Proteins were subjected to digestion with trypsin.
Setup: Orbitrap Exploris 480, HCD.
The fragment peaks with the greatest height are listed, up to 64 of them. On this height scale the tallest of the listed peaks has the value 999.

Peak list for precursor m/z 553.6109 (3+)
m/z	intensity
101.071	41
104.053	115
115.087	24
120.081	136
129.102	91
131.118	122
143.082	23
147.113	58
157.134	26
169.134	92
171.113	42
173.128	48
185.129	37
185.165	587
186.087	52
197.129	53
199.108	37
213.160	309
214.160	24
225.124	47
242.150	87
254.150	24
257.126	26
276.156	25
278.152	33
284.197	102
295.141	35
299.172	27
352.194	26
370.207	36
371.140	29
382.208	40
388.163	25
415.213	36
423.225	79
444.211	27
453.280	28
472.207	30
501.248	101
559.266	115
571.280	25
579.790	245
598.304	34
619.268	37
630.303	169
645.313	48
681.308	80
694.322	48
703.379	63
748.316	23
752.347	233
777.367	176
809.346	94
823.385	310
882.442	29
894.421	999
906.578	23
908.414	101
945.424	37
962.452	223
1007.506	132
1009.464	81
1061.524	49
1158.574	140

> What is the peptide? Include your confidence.
LQGAMPVGQFAGSHMK - high, 99%

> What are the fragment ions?
101.071 = immonium Q; 104.053 = immonium M; 120.081 = immonium F; 129.102 = y1-H2O+; 147.113 = y1+; 225.124 = b2-NH3+; 242.150 = b2+; 254.150 = int(PVG); 257.126 = int(QGA); 278.152 = y2+; 299.172 = b3+; 352.194 = b4-H2O+; 370.207 = b4+; 382.208 = int(PVGQ); 388.163 = int(QGAM); 415.213 = y3+; 444.211 = y8-H2O++; 501.248 = b5+; 559.266 = y5+; 571.280 = y11-NH3++; 579.790 = y11++; 598.304 = b6+; 630.303 = y6+; 645.313 = y12++; 777.367 = y7+; 882.442 = b9+; 945.424 = y9-NH3+; 962.452 = y9+; 1061.524 = y10+; 1158.574 = y11+